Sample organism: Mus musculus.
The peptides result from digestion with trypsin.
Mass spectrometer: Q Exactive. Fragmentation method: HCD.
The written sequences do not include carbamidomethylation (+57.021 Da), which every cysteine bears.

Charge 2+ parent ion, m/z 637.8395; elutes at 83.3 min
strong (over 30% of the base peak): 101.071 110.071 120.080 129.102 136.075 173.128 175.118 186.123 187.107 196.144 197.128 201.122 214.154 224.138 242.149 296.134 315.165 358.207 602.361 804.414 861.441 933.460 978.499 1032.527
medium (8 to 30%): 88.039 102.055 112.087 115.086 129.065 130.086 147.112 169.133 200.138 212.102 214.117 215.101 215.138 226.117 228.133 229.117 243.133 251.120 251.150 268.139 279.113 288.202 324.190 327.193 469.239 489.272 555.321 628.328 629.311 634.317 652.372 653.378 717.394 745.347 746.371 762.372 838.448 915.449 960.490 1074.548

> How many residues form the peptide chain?
The peptide has 11 residues.

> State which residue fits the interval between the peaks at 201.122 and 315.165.
Gap: 114.043 | Match: asparagine (N) | Residue mass: 114.043

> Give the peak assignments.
{"y(1)": 147.112, "y(3)": 358.207, "y(5)": 634.317, "y(6)": 762.372, "y(7)": 861.441, "y(9)": 1074.548, "b(2)": 201.122, "b(3)": 315.165, "y(1)-H2O": 129.102, "y(1)-NH3": 130.086, "y(4)-H2O": 469.239, "y(6)-NH3": 745.347, "a(2)": 173.128, "Q immonium": 101.071, "E immonium": 102.055, "F immonium": 120.080}

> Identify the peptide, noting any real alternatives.
TVNVVQFEPNK
Conf.: confident, 99%

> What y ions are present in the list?
y1, y3, y5, y6, y7 and y9.

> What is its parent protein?
Glycine--tRNA ligase (Gars1, Q9CZD3), residues 481 to 491.

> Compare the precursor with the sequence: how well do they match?
m/z calculated: 637.8406. Resulting error: -1.7 ppm.

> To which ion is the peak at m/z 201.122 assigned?
m/z 201.122, ion b(2), the first 2 residues (TV), charge 1+.